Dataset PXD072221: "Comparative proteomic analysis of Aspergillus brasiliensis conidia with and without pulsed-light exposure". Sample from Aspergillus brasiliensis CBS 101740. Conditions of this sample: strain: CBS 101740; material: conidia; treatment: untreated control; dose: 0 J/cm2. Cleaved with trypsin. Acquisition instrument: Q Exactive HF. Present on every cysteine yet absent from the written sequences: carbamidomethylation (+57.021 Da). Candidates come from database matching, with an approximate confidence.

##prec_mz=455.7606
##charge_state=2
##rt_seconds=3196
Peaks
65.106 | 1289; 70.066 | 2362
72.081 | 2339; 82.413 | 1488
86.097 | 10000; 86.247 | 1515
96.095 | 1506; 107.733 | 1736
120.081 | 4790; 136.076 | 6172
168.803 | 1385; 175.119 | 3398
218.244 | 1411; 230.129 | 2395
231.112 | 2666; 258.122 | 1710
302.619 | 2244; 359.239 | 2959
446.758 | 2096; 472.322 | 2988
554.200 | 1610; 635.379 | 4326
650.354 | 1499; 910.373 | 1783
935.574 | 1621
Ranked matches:
1. QFYLALR - very high
Elemental formula: C44H67N11O10; Protein: Nucleoporin Nup133/Nup155-like N-terminal domain-containing protein (ASPBRDRAFT_196990, A0A1L9UIL5); Species: Aspergillus brasiliensis; Precursor neutral mass: 909.507 Da; Residues the ladder does not order: Q1-F2, A5-L6
Ions assigned: 175.119: y_1, 359.239: y_3, 472.322: y_4, 635.379: y_5, 258.122: b_2-H2O, 446.758: parent-H2O^2+, 86.097: immonium L/I, 120.081: immonium F, 136.076: immonium Y